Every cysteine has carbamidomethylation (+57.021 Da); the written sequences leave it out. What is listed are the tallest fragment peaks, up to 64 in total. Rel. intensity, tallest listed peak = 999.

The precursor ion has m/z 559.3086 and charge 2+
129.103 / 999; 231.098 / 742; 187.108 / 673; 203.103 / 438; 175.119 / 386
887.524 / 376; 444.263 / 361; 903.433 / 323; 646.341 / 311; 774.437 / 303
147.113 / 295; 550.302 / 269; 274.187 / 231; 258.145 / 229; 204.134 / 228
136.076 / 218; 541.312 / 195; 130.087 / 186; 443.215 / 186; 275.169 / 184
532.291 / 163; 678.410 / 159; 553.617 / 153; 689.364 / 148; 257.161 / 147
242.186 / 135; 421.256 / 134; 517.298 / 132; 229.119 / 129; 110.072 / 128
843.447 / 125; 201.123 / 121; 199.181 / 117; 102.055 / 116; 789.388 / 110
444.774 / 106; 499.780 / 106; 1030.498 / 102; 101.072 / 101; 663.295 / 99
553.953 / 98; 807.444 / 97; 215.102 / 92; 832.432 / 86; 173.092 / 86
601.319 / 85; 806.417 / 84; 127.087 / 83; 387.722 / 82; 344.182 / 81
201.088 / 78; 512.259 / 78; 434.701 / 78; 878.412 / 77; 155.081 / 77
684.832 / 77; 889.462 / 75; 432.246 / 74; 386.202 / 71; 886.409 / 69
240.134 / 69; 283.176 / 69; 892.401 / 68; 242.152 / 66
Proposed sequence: TELKELEQK [99%]
PTMs: none
Elemental formula: C48H84N12O18
Precursor mass error: -0.0 ppm
Explained intensity: 50%
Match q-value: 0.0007
Source protein: Myosin-11 (Myh11, O08638)
Position in protein: 873-881
Protein's organism: Mus musculus
Peptide ends: one end was not made by the enzyme
Residues the ladder does not order: T1-E2, L6-E7
Fragment annotation:
Imm-Q 101.072
Imm-E 102.055
y1-H2O 129.103
y1-NH3 130.087
y1 147.113
a2 203.103
b2 231.098
y2-H2O 257.161
y2-NH3 258.145
y2 275.169
b3 344.182
y3-H2O 386.202
y6 2+ 387.722
y7 2+ 444.263
y8-H2O 2+ 499.780
y4 517.298
precursor-H2O 2+ 550.302
b5 601.319
y5 646.341
y6 774.437
b7 843.447
y7 887.524

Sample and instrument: Taxonomy: Mus musculus. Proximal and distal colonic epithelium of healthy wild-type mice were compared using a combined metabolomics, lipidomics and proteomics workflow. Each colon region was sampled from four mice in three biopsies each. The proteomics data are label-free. Sample details: genotype: wild type; health: healthy. Digest: trypsin. Spectra were recorded on Q Exactive HF-X using HCD fragmentation.